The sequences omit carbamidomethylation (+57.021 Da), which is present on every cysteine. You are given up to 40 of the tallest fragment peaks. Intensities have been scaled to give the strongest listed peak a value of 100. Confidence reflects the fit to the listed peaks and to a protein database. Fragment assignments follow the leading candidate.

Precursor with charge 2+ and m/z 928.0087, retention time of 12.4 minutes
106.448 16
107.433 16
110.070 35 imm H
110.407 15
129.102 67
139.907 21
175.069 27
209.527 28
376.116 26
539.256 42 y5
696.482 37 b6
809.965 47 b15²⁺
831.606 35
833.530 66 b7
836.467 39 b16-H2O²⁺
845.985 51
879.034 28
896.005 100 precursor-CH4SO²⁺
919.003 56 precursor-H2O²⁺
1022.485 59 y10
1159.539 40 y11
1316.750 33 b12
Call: KVLKQVHPDTGISSKAM(ox), probability 90%
Monoisotopic mass: 1854.0033 Da | Precursor error: -0.3 ppm | Share of listed intensity explained: 63% | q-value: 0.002 | Precursor neutral mass: 1854.003 Da | Specificity: one end was not made by the enzyme | Order taken from the database: K1-V6, P8-I12, S13-K15, A16-M17

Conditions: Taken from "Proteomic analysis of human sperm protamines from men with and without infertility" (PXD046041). The sample material stems from Homo sapiens. Conditions of this sample: material: sperm; extract: acid-extracted protamines, gel bands of protamine 1 and 2. Digestion: chymotrypsin. Data acquired on Orbitrap Fusion Lumos.